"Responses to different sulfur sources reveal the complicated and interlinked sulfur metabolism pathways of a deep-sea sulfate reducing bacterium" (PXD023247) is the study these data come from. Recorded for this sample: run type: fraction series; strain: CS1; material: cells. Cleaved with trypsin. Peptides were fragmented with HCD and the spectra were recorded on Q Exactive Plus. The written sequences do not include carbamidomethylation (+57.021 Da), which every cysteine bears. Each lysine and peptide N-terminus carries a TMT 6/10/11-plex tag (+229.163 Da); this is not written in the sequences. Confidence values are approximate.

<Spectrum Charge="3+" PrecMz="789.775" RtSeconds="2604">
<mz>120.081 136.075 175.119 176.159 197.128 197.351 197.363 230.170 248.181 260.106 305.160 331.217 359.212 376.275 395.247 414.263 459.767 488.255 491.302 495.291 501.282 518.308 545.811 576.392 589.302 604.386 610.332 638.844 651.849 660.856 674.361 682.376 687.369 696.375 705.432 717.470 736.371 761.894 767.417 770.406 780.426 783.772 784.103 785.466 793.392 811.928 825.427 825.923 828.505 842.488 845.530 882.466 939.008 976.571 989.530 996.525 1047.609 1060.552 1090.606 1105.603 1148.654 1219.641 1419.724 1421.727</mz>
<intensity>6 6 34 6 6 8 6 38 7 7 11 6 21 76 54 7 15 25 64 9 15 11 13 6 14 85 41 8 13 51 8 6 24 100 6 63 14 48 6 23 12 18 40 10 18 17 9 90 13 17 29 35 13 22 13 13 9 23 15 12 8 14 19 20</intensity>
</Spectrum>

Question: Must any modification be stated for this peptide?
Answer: No reportable modification.

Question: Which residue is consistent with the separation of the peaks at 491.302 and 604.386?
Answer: Gap 113.084: leucine or isoleucine (L/I), residue mass 113.084.

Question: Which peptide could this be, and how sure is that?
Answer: SKDEATETAMQLLDK (99%)

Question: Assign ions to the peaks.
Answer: 230.170: whole tag, 260.106: MQ internal, 376.275: y1, 395.247: b3^2, 414.263: y5-H2O^2, 459.767: b4^2, 491.302: y2, 495.291: b5^2, 545.811: b6^2, 604.386: y3, 610.332: b7^2, 651.849: b8-H2O^2, 660.856: b8^2, 687.369: b9-H2O^2, 696.375: b9^2, 717.470: y4, 761.894: b10^2, 783.772: parent-H2O^3, 784.103: parent-NH3^3, 825.923: b11^2, 828.505: y5-NH3, 845.530: y5, 882.466: b12^2, 939.008: b13^2, 976.571: y6, 996.525: b14^2, 1047.609: y7, 1090.606: b6, 1148.654: y8
Looks chimeric with: EETFGPVAPVFR, 2+, precursor 789.43. Ions: 175.119: y1, 488.255: b2, 518.308: y4, 589.302: b3, 736.371: b4, 785.466: y7, 793.392: b5, 842.488: y8, 1060.552: b8, 1219.641: y11